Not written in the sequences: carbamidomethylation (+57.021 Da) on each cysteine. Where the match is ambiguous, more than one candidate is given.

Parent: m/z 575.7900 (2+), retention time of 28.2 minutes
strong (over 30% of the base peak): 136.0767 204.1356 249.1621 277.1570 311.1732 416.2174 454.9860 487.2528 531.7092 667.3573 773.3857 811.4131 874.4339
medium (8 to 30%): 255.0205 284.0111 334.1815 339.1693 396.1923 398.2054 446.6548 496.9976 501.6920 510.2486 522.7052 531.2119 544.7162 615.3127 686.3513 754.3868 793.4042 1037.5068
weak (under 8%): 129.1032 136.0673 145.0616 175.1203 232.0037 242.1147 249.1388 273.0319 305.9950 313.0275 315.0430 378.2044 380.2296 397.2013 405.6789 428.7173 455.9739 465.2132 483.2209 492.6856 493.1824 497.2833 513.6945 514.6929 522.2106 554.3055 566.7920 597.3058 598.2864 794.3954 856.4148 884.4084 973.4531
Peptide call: LYTSAQAPDGK
Estimated confidence: fairly confident
Alternative assignments: n/a
Precursor error: -1.0 ppm | Matched intensity: 48% | Bond coverage: 8 of 10 | Protein: Noelin-2 (OLFM2, O95897) | Organism: Homo sapiens
Fragment ions: y2 (204.1356), y4 (416.2174), y5 (487.2528), y6 (615.3127), y7 (686.3513), y8 (773.3857), y9 (874.4339), y10 (1037.5068), b2 (277.1570), b3 (378.2044), y1-H2O (129.1032), y4-H2O (398.2054), y6-H2O (597.3058), y6-NH3 (598.2864), y9-H2O (856.4148), y9-H2O(2+) (428.7173), y10-H2O(2+) (510.2486), a2 (249.1621), p-H2O(2+) (566.7920), Imm-Y (136.0767)

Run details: Source organism: Homo sapiens. The fragmentation method was HCD.